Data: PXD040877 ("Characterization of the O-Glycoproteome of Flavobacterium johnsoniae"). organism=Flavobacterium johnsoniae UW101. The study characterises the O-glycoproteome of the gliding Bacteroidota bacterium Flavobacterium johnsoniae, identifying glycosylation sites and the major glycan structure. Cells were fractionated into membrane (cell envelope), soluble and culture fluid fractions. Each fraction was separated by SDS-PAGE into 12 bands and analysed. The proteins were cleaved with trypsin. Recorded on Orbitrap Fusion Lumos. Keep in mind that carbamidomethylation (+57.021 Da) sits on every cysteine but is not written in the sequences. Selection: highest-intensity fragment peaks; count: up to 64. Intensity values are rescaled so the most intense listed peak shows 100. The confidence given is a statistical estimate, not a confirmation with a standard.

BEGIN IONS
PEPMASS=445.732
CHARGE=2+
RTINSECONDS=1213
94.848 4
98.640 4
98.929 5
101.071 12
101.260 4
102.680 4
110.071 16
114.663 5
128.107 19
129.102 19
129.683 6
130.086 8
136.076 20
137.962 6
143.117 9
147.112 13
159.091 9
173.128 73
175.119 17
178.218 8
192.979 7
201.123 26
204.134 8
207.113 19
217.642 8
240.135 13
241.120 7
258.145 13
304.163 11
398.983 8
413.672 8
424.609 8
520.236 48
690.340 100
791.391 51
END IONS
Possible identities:
1. VTGISEER (prob. 99%)
Elemental formula: C36H63N11O15; Calculated monoisotopic mass: 889.4505 Da; Bonds covered: 6 of 7; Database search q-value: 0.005; Termini: one end was not made by the enzyme; Residues whose order the peaks leave open: S5-E6
Identified fragments: 690.34 y6 | 173.13 a2 | 791.39 y7 | 520.24 y4 | 201.12 b2 | 175.12 y1 | 258.15 b3 | 240.14 b3-H2O | 304.16 y2